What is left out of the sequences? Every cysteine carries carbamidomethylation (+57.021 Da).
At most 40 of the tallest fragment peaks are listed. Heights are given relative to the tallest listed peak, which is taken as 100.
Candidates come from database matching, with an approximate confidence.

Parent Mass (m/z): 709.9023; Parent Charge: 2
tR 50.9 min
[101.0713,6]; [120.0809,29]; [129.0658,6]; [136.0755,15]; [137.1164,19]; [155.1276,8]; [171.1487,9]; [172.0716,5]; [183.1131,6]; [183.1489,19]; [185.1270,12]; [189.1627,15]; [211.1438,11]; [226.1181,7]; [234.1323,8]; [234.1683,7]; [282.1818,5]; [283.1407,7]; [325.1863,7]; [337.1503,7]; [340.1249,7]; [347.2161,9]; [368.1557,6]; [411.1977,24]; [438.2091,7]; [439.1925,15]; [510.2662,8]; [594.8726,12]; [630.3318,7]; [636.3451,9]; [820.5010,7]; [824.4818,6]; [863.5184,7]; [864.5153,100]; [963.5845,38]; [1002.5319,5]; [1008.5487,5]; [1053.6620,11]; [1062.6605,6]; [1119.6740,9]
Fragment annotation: 101.07 a2 | 129.07 b2 | 172.07 int GN | 185.13 y1 | 226.12 int PAG | 325.19 int VPAG | 340.12 b5-17 | 438.21 b6-18 | 439.19 b6-17 | 864.52 y8 | 963.58 y9 | 1062.66 y10 | 1119.67 y11
Possible identities:
* GAGNGVVPAGVILER(+10), 0.90
Modifications: a heavy SILAC label on R15 | Formula: C55[13C]6H105N15[15N]4O19 | Intensity explained: 45% | Bonds covered: 6 of 14 | Source protein: Mediator of DNA damage checkpoint protein 1 (MDC1, Q14676) | Species: Homo sapiens | Precursor neutral mass: 1417.790 Da | Stretches of unproven order: G1-A2, G3-N4, P8-E14

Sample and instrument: Sample: Homo sapiens. The sample: strain: HEK293T; material: nuclear extract pull-down; extract: mononucleosome pull-down, in-gel digest; bait: H2AK119ub1 mononucleosome and unmodified H2A mononucleosome mixed. Enzyme: trypsin. Tandem mass spectra were obtained on Q Exactive by means of HCD fragmentation.